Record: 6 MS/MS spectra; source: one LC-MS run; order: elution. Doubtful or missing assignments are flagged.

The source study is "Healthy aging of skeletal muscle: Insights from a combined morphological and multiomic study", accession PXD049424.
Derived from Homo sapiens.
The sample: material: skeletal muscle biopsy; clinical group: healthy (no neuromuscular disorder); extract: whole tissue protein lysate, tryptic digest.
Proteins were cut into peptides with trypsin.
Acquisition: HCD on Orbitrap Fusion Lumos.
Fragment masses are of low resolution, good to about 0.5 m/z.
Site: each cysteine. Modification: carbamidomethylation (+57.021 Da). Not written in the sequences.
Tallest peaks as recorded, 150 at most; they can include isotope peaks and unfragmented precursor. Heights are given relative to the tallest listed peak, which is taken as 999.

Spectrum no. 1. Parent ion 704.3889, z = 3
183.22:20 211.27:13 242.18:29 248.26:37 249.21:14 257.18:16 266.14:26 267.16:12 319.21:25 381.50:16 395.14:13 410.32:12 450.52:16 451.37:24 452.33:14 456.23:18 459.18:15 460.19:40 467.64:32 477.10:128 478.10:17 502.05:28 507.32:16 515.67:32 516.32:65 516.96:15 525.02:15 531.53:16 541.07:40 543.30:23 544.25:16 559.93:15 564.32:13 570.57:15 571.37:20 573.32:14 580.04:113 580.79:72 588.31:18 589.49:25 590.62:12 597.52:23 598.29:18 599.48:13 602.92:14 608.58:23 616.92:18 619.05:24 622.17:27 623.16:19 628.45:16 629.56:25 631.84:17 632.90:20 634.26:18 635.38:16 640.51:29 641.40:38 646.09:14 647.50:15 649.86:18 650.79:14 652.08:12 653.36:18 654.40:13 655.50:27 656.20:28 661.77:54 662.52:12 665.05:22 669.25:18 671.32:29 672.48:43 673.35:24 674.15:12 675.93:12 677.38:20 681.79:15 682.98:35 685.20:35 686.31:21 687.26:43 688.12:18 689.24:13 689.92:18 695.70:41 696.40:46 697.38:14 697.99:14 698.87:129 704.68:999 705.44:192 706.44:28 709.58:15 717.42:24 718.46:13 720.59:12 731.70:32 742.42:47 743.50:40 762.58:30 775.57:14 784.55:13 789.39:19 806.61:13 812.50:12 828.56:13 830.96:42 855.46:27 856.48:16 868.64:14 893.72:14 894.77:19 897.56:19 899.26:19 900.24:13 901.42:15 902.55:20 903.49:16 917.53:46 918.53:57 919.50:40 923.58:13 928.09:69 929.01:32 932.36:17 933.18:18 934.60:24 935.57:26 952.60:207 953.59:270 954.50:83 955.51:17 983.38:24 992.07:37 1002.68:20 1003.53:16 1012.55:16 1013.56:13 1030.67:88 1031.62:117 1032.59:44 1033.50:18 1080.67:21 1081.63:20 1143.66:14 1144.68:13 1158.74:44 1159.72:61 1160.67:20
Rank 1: KKGHHEAEIKPLAQSHATK selected as M+1, leaning, 70%
Ions assigned: 248.26 [y2], 257.18 [b2], 319.21 [y3], 451.37 [b4], 456.23 [y4], 477.10 [y9++], 541.07 [y10++], 543.30 [y5], 580.04 [b10++], 597.52 [y11++], 671.32 [y6], 685.20 [b12++], 717.42 [b6], 718.46 [b6 isotope], 742.42 [y7], 855.46 [y8], 856.48 [y8 isotope], 917.53 [b8], 934.60 [y9-H2O], 935.57 [y9-NH3], 952.60 [y9], 1030.67 [b9], 1080.67 [y10], 1158.74 [b10]

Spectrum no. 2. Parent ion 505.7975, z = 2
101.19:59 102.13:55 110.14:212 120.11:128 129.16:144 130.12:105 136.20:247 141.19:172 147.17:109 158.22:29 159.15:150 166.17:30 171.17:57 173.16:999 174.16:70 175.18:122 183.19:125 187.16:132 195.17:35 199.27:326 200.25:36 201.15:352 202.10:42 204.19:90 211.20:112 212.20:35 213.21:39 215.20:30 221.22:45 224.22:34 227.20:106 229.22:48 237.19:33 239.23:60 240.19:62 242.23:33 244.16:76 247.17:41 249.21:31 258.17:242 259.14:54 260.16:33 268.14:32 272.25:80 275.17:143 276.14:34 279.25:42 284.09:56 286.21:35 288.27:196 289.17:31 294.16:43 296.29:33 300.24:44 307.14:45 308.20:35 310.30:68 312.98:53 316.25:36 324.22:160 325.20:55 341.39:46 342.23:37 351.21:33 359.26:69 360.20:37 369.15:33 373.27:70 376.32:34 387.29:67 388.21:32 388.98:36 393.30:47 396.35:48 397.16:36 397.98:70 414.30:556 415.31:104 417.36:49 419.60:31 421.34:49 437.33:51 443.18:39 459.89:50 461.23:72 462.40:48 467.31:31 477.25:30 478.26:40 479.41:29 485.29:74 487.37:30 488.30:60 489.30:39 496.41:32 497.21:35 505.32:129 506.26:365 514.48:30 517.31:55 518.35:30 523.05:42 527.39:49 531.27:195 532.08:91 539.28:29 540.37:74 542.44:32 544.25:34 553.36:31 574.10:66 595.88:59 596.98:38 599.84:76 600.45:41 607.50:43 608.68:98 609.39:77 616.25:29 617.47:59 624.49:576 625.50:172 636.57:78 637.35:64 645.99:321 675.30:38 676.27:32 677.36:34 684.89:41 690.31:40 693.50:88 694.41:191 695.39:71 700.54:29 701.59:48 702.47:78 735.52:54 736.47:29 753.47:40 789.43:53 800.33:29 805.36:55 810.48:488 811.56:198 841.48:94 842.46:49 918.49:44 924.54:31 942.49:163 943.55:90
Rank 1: SLGEPLPIGK, confident, 99%
From protein: Nascent polypeptide-associated complex subunit alpha, muscle-specific form (NACA, E9PAV3)
Species: Homo sapiens
Order not shown by the fragments: S1-L2
Ions assigned: 129.16 [y1-H2O], 147.17 [y1], 173.16 [a2], 183.19 [b2-H2O], 187.16 [y2-NH3], 201.15 [b2], 204.19 [y2], 240.19 [b3-H2O], 258.17 [b3], 300.24 [y3-NH3], 359.26 [a4], 387.29 [b4], 414.30 [y4], 415.31 [y4 isotope], 527.39 [y5], 624.49 [y6], 625.50 [y6 isotope], 694.41 [b7], 695.39 [b7 isotope], 753.47 [y7], 789.43 [b8-H2O], 810.48 [y8], 811.56 [y8 isotope]

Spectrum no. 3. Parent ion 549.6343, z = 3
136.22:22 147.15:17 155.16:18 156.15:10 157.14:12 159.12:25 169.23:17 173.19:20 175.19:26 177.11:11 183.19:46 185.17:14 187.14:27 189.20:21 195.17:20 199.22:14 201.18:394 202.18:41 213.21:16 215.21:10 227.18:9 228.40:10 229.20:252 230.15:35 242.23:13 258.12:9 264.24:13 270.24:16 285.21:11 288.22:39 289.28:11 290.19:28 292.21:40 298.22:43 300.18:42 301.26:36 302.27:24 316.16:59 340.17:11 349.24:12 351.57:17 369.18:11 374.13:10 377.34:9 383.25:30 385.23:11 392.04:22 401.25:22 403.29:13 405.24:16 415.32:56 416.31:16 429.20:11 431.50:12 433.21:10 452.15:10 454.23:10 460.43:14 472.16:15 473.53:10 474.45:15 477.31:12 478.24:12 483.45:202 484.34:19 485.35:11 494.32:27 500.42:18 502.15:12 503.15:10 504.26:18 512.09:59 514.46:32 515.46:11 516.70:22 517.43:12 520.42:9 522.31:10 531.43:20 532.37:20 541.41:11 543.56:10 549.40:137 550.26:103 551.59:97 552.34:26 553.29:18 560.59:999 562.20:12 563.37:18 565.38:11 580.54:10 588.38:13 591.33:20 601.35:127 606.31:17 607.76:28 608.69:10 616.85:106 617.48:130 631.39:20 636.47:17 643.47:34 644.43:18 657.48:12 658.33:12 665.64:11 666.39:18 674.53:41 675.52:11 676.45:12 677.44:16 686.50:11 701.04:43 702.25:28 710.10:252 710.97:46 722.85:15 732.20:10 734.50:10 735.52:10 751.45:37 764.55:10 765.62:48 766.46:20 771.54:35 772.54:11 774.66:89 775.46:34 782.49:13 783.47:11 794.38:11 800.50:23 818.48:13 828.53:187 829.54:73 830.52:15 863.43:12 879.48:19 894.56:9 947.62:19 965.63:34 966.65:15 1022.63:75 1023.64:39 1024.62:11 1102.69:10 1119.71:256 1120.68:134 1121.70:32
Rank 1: VEADIPGHGQE(me)VLIR, fairly confident, 85%
From protein: Myoglobin (MB, P02144)
Species: Homo sapiens
Order not shown by the fragments: E11-L13
Ions assigned: 175.19 [y1], 201.18 [a2], 229.20 [b2], 288.22 [y2], 300.18 [b3], 483.45 [y8++], 512.09 [y9++], 560.59 [y10++], 616.85 [y11++], 643.47 [y5], 644.43 [y5 isotope], 674.53 [y12++], 710.10 [y13++], 771.54 [y6], 772.54 [y6 isotope], 774.66 [y14++], 828.53 [y7], 829.54 [y7 isotope], 965.63 [y8], 966.65 [y8 isotope], 1022.63 [y9], 1023.64 [y9 isotope], 1119.71 [y10], 1120.68 [y10 isotope]

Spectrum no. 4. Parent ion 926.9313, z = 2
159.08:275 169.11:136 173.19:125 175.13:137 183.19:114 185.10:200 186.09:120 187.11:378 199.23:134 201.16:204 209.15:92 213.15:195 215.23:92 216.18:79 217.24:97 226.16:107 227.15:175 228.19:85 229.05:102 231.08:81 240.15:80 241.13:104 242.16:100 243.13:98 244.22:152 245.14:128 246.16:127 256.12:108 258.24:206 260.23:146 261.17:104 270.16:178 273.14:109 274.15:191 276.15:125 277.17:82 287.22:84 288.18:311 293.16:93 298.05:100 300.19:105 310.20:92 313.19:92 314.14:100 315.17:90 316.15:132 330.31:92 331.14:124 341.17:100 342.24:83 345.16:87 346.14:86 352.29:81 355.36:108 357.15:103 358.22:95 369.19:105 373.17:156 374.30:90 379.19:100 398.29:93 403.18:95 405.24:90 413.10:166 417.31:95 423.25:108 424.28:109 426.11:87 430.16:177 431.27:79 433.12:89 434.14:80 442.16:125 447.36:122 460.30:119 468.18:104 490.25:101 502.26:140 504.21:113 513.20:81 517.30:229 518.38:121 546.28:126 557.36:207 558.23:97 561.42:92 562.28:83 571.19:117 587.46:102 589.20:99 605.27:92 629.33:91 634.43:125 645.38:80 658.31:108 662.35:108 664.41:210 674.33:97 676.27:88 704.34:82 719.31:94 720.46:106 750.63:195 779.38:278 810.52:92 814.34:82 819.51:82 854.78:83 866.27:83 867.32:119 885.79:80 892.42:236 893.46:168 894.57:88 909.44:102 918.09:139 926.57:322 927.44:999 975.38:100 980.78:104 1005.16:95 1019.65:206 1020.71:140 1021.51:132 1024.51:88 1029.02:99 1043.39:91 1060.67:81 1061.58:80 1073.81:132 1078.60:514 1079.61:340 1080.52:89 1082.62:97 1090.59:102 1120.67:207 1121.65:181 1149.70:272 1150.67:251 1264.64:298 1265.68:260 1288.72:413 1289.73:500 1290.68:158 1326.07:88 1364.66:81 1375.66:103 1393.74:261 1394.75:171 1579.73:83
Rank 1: SGEGQ(deam)EDAGELDFSGLLK, leaning, 75%; alternatively SGEGQEDAGELDFSGLLK selected as M+1, doubtful, 25%
A deamidated peptide is hard to tell from a heavier isotope of the unmodified one.
From protein: Myosin-binding protein C, slow-type (MYBPC1, Q00872)
Species: Homo sapiens
Ions assigned (best match): 256.12 [b3-H2O], 260.23 [y2], 274.15 [b3], 313.19 [b4-H2O], 331.14 [b4], 373.17 [y3], 430.16 [y4], 442.16 [b5-H2O], 460.30 [b5], 517.30 [y5], 571.19 [b6-H2O], 589.20 [b6], 664.41 [y6], 676.27 [a7], 704.34 [b7], 779.38 [y7], 892.42 [y8], 893.46 [y8 isotope], 918.09 [p-H2O++], 1021.51 [y9], 1078.60 [y10], 1079.61 [y10 isotope], 1149.70 [y11], 1264.64 [y12], 1265.68 [y12 isotope], 1375.66 [y13-H2O], 1393.74 [y13], 1394.75 [y13 isotope], 1579.73 [y15]

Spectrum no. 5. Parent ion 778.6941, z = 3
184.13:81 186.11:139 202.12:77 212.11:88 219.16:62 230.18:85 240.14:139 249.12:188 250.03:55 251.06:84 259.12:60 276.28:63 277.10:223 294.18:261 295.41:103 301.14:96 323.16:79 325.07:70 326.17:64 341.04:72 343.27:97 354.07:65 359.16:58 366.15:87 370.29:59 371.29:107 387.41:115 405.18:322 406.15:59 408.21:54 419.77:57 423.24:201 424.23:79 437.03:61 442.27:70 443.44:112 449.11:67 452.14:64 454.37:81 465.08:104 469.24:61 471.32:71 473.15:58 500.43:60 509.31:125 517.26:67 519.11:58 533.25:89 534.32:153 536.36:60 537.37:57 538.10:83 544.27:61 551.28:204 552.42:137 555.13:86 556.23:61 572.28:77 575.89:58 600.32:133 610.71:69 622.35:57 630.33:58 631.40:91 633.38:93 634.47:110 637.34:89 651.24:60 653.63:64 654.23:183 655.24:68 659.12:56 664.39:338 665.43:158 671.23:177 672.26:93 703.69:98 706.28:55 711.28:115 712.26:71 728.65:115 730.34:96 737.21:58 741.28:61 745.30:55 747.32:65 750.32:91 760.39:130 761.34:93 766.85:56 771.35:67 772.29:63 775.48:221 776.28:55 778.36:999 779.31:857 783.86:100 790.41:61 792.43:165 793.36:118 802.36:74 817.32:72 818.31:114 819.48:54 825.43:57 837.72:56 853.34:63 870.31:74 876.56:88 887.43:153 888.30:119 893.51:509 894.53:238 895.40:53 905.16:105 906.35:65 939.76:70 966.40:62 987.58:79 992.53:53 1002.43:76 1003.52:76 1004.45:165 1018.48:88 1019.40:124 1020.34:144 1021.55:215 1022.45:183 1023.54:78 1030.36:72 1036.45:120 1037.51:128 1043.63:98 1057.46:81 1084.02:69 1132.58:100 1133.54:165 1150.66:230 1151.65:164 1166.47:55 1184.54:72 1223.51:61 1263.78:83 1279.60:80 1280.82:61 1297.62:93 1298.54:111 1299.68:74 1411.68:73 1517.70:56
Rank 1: AGGANSNVFSMFEQTQIQEFK selected as M+1, doubtful, 35%; alternatively AGGANSN(deam)VFSMFEQTQIQEFK, doubtful, 25%; alternatively AGGAN(deam)SNVFSMFEQTQIQEFK, doubtful, 20%
Ions assigned (best match): 186.11 [b3], 294.18 [y2], 405.18 [y3-H2O], 406.15 [y3-H2O isotope], 423.24 [y3], 424.23 [y3 isotope], 533.25 [y4-H2O], 551.28 [y4], 572.28 [b7], 664.39 [y5], 665.43 [y5 isotope], 671.23 [b8], 672.26 [b8 isotope], 771.35 [b15++], 792.43 [y6], 818.31 [b9], 819.48 [b9 isotope], 887.43 [b10-H2O], 893.51 [y7], 894.53 [y7 isotope], 1018.48 [b11-H2O], 1021.55 [y8], 1036.45 [b11], 1132.58 [y9-H2O], 1133.54 [y9-NH3], 1150.66 [y9], 1151.65 [y9 isotope], 1297.62 [y10]

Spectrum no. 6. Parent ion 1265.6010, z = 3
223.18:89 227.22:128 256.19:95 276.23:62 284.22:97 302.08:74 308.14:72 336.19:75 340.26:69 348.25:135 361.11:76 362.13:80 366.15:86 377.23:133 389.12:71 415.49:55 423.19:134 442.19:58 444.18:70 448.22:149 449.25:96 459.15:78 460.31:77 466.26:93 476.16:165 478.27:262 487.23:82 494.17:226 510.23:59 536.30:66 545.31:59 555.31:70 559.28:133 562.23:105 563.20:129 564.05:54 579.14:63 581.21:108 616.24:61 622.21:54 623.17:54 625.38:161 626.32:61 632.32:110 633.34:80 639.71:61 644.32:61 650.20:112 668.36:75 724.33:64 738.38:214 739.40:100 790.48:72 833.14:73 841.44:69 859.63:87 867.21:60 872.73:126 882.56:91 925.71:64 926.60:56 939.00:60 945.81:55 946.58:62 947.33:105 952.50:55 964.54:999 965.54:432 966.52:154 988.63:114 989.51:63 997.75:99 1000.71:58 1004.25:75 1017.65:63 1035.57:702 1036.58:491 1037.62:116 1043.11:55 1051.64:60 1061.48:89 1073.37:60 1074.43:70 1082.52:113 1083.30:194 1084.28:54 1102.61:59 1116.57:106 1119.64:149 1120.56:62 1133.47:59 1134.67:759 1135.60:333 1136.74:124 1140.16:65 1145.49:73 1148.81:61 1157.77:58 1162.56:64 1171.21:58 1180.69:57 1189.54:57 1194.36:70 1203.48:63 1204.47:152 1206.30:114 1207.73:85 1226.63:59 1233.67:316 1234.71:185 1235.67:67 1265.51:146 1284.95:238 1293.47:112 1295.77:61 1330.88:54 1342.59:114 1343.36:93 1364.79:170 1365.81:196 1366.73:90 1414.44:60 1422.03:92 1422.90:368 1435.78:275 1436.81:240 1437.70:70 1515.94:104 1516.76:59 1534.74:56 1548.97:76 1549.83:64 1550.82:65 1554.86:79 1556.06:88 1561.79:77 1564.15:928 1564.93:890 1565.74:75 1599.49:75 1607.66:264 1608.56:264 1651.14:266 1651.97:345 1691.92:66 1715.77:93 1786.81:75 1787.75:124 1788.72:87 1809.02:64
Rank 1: DSYGASSPWCDYQ(deam)LRPNFTIAMVVAPELFTTEK, tentative, 40%; alternatively DSYGASSPWCDYQLRPN(deam)FTIAMVVAPELFTTEK, tentative, 40%; alternatively DSYGASSPWCDYQLRPNFTIAMVVAPELFTTEK selected as M+1, doubtful, 5%
From protein: Glycogen debranching enzyme (AGL, P35573)
Species: Homo sapiens
Ions assigned (best match): 276.23 [y2], 348.25 [b3-H2O], 366.15 [b3], 377.23 [y3], 423.19 [b4], 466.26 [a5], 476.16 [b5-H2O], 478.27 [y4], 494.17 [b5], 563.20 [b6-H2O], 564.05 [b6-H2O isotope], 581.21 [b6], 625.38 [y5], 626.32 [y5 isotope], 650.20 [b7-H2O], 668.36 [b7], 738.38 [y6], 739.40 [y6 isotope], 946.58 [y8-H2O], 964.54 [y8], 965.54 [y8 isotope], 1017.65 [y9-H2O], 1035.57 [y9], 1036.58 [y9 isotope], 1082.52 [y19++], 1116.57 [y10-H2O], 1134.67 [y10], 1135.60 [y10 isotope], 1180.69 [b20++], 1233.67 [y11], 1234.71 [y11 isotope], 1342.59 [y23++], 1364.79 [y12], 1422.90 [y24++], 1435.78 [y13], 1436.81 [y13 isotope], 1515.94 [y25++], 1548.97 [y14], 1549.83 [y14 isotope], 1564.15 [y26++], 1607.66 [y27++], 1715.77 [y30++], 1787.75 [b15], 1788.72 [b15 isotope]